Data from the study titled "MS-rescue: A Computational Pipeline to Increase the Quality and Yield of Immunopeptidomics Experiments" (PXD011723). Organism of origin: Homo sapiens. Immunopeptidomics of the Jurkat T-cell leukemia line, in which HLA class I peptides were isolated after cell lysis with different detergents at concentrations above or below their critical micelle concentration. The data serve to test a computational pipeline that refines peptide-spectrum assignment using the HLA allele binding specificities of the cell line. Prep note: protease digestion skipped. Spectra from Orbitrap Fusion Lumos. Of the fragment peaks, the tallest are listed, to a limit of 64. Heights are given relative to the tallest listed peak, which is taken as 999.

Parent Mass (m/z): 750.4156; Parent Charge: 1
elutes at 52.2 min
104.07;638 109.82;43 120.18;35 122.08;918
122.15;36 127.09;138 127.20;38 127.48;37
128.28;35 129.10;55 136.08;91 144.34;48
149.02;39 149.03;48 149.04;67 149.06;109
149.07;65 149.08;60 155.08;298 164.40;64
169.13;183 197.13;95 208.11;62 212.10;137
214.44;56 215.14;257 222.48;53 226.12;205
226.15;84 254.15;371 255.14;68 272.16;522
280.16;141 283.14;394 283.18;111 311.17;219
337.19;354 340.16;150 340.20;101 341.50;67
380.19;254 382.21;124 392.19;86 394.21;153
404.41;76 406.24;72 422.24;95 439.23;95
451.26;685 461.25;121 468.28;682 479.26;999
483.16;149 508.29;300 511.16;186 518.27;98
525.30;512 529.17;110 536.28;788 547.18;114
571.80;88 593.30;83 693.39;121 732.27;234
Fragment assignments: a2 = 127.09 | b2 = 155.08 | y2-18 = 197.13 | y2 = 215.14 | b3 = 226.12 | y3-18 = 254.15 | a4 = 255.14 | y3 = 272.16 | b4 = 283.14 | int GPVG = 311.17 | b5 = 380.19 | int PAGPV = 422.24 | a6 = 451.26 | b6-18 = 461.25 | y5 = 468.28 | b6 = 479.26 | a7 = 508.29 | b7-18 = 518.27 | y6 = 525.30 | b7 = 536.28 | y8 = 693.39
Best candidate: GPAGPVGPV
Assignment confidence: 99%
Precursor error: +1.5 ppm; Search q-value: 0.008; Species: Homo sapiens; Residues whose order the peaks leave open: P8-V9